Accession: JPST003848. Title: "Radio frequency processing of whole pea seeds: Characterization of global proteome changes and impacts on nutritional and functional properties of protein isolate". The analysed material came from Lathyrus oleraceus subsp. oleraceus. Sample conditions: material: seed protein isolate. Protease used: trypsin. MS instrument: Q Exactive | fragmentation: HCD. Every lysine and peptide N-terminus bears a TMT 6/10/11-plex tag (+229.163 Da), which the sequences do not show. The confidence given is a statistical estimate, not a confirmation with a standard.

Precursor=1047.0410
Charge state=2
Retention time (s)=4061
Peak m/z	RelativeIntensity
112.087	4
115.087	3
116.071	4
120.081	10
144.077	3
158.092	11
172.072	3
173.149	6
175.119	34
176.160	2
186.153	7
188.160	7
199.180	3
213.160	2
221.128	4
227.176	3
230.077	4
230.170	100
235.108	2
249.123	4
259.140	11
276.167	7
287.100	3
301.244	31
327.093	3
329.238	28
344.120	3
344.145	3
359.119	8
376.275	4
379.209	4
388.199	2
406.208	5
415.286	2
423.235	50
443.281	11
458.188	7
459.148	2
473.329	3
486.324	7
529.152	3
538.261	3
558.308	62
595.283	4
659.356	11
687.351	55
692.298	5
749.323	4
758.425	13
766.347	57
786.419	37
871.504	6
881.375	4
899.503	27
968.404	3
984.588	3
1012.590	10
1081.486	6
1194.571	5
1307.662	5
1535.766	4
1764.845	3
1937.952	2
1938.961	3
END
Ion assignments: 175.119 y1 | 276.167 y2 | 423.235 y3 | 538.261 y4 | 595.283 y5 | 766.347 y7 | 881.375 y8 | 968.404 y9 | 1081.486 y10 | 1194.571 y11 | 1307.662 y12 | 1535.766 y14 | 1764.845 y16 | 329.238 b1 | 443.281 b2 | 558.308 b3 | 687.351 b4 | 786.419 b5 | 899.503 b6 | 1012.590 b7 | 158.092 y1-NH3 | 259.140 y2-NH3 | 406.208 y3-NH3 | 692.298 y6-NH3 | 749.323 y7-NH3 | 301.244 a1 | 415.286 a2 | 659.356 a4 | 758.425 a5 | 871.504 a6 | 984.588 a7 | 144.077 int(GN-CO) | 172.072 int(GN) | 199.180 int(LL-CO) | 213.160 int(VL) | 221.128 int(FT-CO) | 227.176 int(LL) | 230.077 int(ND) | 249.123 int(FT) | 287.100 int(DGN) | 344.120 int(DGNG) | 344.145 int(DEV) | 359.119 int(NDE) | 458.188 int(NDEV) | 112.087 immonium R-NH3 | 120.081 immonium F | 230.170 cleaved tag
Matches: {"VNDEVLLLSDGNGDFTR": "99%"}
Elemental formula: C87[13C]4H146N23[15N]O32; Theoretical neutral mass: 2092.0640 Da; Mass error: +1.7 ppm; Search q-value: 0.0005; Protein's organism: Pisum sativum; Neutral mass: 2092.067 Da